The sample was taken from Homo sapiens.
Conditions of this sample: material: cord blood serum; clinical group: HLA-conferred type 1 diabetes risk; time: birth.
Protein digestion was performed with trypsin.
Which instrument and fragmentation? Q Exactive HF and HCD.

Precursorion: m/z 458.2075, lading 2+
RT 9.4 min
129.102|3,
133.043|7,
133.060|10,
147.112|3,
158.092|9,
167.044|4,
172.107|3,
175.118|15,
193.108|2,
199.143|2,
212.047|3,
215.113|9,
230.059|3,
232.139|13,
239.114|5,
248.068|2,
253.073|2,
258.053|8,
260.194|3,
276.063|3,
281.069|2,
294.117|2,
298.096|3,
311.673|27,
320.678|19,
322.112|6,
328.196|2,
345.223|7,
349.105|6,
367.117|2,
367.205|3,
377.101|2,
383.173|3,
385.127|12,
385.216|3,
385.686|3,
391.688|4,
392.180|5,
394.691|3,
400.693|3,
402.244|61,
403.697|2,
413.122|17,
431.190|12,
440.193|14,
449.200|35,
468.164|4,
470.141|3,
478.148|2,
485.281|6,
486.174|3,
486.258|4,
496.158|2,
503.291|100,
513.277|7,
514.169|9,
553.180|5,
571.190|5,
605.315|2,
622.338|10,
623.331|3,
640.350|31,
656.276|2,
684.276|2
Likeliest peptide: [Formyl]-SC[Carbamidomethyl]HTGLGR
How sure: 85%
Mods: formylation on the N-terminus and carbamidomethylation on C2
Calculated monoisotopic mass: 914.4028 Da
Mass error: -2.6 ppm
Explained intensity: 78%
Neutral mass: 914.400 Da
Order taken from the database: none
Annotation: 503.291 is y5+, 402.244 is y4+, 449.200 is prec-H2O++, 640.350 is y6+, 311.673 is y6-H2O++, 320.678 is y6++, 413.122 is b3+, 175.118 is y1+, 232.139 is y2+, 385.127 is a3+, 622.338 is y6-H2O+, 215.113 is y2-NH3+, 514.169 is b4+, 158.092 is y1-NH3+, 258.053 is b2-H2O+, 133.043 is imm. C(cam), 345.223 is y3+, 485.281 is y5-H2O+, 239.114 is int HT, 571.190 is b5+, 392.180 is y7-NH3++, 553.180 is b5-H2O+, 391.688 is y7-H2O++, 276.063 is b2+, 486.174 is a4+, 400.693 is y7++, 298.096 is int C[Carbamidomethyl]H, 385.216 is y4-NH3+, 496.158 is b4-H2O+, 684.276 is b6+, 328.196 is y3-NH3+, 656.276 is a6+, 248.068 is a2+